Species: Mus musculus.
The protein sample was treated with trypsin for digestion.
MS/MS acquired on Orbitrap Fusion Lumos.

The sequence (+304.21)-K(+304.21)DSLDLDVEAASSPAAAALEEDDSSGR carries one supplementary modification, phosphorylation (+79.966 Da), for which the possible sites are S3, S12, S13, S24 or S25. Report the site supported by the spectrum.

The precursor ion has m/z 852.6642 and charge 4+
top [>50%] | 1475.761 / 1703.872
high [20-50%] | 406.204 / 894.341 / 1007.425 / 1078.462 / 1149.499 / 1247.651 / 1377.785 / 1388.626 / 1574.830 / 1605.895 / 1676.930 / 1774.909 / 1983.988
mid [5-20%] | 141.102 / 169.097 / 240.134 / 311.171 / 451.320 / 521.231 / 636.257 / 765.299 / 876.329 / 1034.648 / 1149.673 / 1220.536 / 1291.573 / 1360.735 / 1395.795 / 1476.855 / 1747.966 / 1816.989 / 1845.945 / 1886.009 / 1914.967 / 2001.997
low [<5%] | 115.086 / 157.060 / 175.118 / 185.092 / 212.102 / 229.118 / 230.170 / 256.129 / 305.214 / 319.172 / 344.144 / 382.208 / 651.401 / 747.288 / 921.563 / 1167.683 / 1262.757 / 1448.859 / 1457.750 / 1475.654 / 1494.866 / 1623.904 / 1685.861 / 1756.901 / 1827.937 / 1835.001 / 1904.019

The site of modification is S3; the peptide is (+304.21)-K(+304.21)DS(+79.97)LDLDVEAASSPAAAALEEDDSSGR. A modification at S3 accounts for b7 at 1475.761, b8 at 1574.830 and b9 at 1703.872, whereas one at S12 does not. ion(s): b7 at 1475.761, b8 at 1574.830 and b9 at 1703.872 | fits: S3 | does not fit: S13. b7 at 1475.761, b8 at 1574.830 and b9 at 1703.872 will fit S3 but will not fit S24.

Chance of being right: 99%
Peaks accounted for:
* 175.118 = y1
* 319.172 = y3
* 406.204 = y4
* 521.231 = y5
* 636.257 = y6
* 765.299 = y7
* 894.341 = y8
* 1007.425 = y9
* 1078.462 = y10
* 1149.499 = y11
* 1220.536 = y12
* 1291.573 = y13
* 1388.626 = y14
* 1475.654 = y15
* 1247.651 = b5
* 1360.735 = b6
* 1475.761 = b7
* 1574.830 = b8
* 1703.872 = b9
* 1774.909 = b10
* 1845.945 = b11
* 747.288 = y7-H2O
* 876.329 = y8-H2O
* 921.563 = b3-H3PO4
* 1034.648 = b4-H3PO4
* 1149.673 = b5-H3PO4
* 1262.757 = b6-H3PO4
* 1377.785 = b7-H3PO4
* 1457.750 = b7-H2O
* 1476.855 = b8-H3PO4
* 1605.895 = b9-H3PO4
* 1685.861 = b9-H2O
* 1676.930 = b10-H3PO4
* 1756.901 = b10-H2O
* 1747.966 = b11-H3PO4
* 1827.937 = b11-H2O
* 1835.001 = b12-H3PO4
* 1914.967 = b12-H2O
* 2001.997 = b13-H2O
* 141.102 = internal-PA-CO
* 169.097 = internal-PA
* 185.092 = internal-SP
* 229.118 = internal-LD
* 240.134 = internal-PAA
* 256.129 = internal-SPA
* 311.171 = internal-PAAA
* 344.144 = internal-DLD
* 382.208 = internal-PAAAA
* 305.214 = tag ion